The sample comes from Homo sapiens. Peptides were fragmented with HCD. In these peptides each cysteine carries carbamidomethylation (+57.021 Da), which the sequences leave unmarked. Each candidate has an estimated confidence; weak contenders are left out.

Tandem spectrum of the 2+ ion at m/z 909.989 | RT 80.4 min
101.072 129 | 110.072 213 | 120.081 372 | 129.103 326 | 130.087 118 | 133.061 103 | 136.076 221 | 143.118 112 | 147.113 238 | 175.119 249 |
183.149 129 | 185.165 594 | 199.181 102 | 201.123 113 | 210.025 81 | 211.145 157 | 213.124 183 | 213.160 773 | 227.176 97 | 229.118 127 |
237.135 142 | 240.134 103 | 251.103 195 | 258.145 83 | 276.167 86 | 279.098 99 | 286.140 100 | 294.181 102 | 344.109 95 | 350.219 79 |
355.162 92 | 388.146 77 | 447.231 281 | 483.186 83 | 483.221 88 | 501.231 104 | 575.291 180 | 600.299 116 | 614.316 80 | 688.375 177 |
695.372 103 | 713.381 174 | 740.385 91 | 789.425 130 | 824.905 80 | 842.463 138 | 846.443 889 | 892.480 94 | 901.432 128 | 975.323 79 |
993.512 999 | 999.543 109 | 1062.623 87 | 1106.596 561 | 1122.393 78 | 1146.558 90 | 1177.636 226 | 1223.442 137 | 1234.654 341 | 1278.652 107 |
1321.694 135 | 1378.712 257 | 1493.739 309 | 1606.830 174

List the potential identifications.
IVIDGSGALFGTLQGNTR, probability 99%

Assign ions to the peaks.
101.072 [immonium Q] | 120.081 [immonium F] | 175.119 [y1] | 185.165 [a2] | 201.123 [int(ID-CO)] | 213.160 [b2] | 229.118 [int(ID)] | 276.167 [y2] | 286.140 [int(IDG)] | 447.231 [y4] | 575.291 [y5] | 688.375 [y6] | 695.372 [b8-H2O] | 713.381 [b8] | 789.425 [y7] | 846.443 [y8] | 993.512 [y9] | 1106.596 [y10] | 1177.636 [y11] | 1234.654 [y12] | 1321.694 [y13] | 1378.712 [y14] | 1493.739 [y15] | 1606.830 [y16]

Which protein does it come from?
Eukaryotic peptide chain release factor subunit 1 (ETF1, P62495), residues 149 to 166.

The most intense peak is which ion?
m/z 993.512: y9, the last 9 residues (FGTLQGNTR), charge 1+.

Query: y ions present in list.
y1, y2, y4, y5, y6, y7, y8, y9, y10, y11, y12, y13, y14, y15 and y16.